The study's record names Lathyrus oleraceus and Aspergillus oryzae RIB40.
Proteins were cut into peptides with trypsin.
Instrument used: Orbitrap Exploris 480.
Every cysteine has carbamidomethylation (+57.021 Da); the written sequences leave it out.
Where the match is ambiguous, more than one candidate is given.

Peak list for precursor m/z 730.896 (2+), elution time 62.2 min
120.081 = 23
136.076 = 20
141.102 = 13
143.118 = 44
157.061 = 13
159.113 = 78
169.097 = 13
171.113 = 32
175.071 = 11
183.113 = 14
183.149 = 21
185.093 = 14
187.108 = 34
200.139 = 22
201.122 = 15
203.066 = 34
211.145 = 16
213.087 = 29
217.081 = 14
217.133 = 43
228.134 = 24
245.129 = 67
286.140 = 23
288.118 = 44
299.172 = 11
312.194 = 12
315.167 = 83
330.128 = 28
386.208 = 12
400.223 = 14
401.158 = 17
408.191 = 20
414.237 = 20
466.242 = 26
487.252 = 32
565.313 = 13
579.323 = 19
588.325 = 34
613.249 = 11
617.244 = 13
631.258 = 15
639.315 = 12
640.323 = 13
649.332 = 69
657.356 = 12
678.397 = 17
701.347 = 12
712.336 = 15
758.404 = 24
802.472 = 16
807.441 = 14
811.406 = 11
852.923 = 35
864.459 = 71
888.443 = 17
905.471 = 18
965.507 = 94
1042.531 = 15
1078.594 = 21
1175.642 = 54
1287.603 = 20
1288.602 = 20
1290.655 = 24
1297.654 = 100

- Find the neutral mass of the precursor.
  Evaluating 2 × (m/z − 1.00728) gives 1459.777 Da.

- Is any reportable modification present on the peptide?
  No reportable modification.

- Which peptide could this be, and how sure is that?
  AVDPLTGELVGYAR (confidence 90%)

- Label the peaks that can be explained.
  136.076 imm. Y, 143.118 a2, 171.113 b2, 286.140 b3, 288.118 internal-TGE, 312.194 internal-PLT, 466.242 y4, 565.313 y5, 579.323 b6-H2O, 588.325 y11²⁺, 678.397 y6, 807.441 y7, 864.459 y8, 965.507 y9, 1078.594 y10, 1175.642 y11

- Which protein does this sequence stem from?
  DNA, SC020 (AO090020000513, Q2U432, Aspergillus oryzae), residues 68 to 81.